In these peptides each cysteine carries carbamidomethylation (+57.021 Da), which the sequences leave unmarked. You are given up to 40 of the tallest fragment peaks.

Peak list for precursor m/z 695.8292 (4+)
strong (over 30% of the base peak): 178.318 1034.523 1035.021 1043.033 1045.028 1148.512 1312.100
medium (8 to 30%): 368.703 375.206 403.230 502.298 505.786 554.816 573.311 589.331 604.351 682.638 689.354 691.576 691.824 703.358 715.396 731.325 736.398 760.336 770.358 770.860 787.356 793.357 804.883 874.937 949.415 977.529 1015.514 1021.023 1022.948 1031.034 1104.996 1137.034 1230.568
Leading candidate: SAFDAWLNNHAAHSDPYFFSVIDR [good, 90%]
Modifications: none | Formula: C128H174N34O37 | Monoisotopic mass: 2779.2779 Da | Mass error: +3.5 ppm | Intensity explained: 46% | Bonds covered: 9 of 23 | Residues whose order the peaks leave open: S1-A5, W6-H10, A11-S14, D15-Y17, I22-D23
Peak labels:
| m/z | ion |
|---|---|
| 368.703 | y6^2 |
| 403.230 | y3 |
| 502.298 | y4 |
| 573.311 | z5 |
| 589.331 | y5 |
| 691.576 | precursor-17^4 |
| 691.824 | precursor-17^4 M+1 |
| 731.325 | b19^3 |
| 736.398 | y6 |
| 760.336 | b20^3 |
| 770.358 | c14^2 |
| 770.860 | c14^2 M+1 |
| 793.357 | b21^3 |
| 804.883 | z14^2 |
| 949.415 | b17^2 |
| 1022.948 | b18^2 |
| 1104.996 | c19^2 |
| 1137.034 | z19^2 |
| 1148.512 | c20^2 |
| 1312.100 | c23^2 |

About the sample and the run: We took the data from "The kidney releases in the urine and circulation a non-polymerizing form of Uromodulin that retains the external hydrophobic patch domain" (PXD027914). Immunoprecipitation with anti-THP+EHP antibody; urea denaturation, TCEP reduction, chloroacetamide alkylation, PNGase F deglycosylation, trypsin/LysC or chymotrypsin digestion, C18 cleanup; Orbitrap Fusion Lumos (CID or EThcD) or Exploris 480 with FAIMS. The sample was digested using trypsin. Tandem mass spectra were obtained by EThcD.